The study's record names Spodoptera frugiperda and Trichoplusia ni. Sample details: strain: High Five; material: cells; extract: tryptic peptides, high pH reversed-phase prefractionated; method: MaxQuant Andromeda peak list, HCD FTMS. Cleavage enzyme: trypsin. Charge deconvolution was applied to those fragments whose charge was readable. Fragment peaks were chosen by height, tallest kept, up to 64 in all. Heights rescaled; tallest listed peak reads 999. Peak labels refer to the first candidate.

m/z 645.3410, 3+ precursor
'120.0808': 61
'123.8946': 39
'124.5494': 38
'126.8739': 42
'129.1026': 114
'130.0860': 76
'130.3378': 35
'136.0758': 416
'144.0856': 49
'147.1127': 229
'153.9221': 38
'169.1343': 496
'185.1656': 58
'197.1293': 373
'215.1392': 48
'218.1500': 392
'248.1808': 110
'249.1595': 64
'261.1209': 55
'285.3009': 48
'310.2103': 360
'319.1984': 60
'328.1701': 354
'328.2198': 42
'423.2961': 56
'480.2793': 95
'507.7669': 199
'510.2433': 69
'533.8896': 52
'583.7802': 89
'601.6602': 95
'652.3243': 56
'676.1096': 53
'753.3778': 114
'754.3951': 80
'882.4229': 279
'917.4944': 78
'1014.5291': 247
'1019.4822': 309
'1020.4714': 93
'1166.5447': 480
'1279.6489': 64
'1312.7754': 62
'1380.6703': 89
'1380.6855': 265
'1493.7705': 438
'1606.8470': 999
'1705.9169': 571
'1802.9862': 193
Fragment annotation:
| m/z | ion |
|---|---|
| 147.1127 | y1 +K |
| 218.1500 | y2 +A |
| 480.2793 | y4 +YV |
| 652.3243 | y6 +GD |
| 753.3778 | y7 +T |
| 882.4229 | y8 +E |
| 1019.4822 | y9 +H |
| 510.2433 | y9(2+) |
| 1166.5447 | y10 +F |
| 583.7802 | y10(2+) |
| 1279.6489 | y11 +I |
| 1380.6855 | y12 +T |
| 1493.7705 | y13 +L |
| 1606.8470 | y14 +L |
| 1705.9169 | y15 +V |
| 1802.9862 | y16 +P |
| 601.6602 | y16(3+) |
| 328.1701 | b3 +MPV |
| 129.1026 | y1-H2O |
| 130.0860 | y1-NH3 |
| 169.1343 | internal-PV-CO |
| 197.1293 | internal-PV |
| 215.1392 | internal-LT |
| 310.2103 | internal-PVL |
| 423.2961 | internal-PVLL |
| 120.0808 | Imm-F |
| 136.0758 | Imm-Y |
Hits:
#1 MPVLLTIFHETGDYVAK, 99%
PTMs: none | Formula: C90H140N20O25S | Calculated mass: 1933.0019 Da | Matched intensity: 81% | Cleavages seen: 14 of 16 | Source protein: Uncharacterized protein LOC113499402 (LOC113499402, A0A7E5W4Y8) | Position in protein: 200-216 | Neutral mass: 1933.001 Da | Residues the ladder does not order: G12-D13, Y14-V15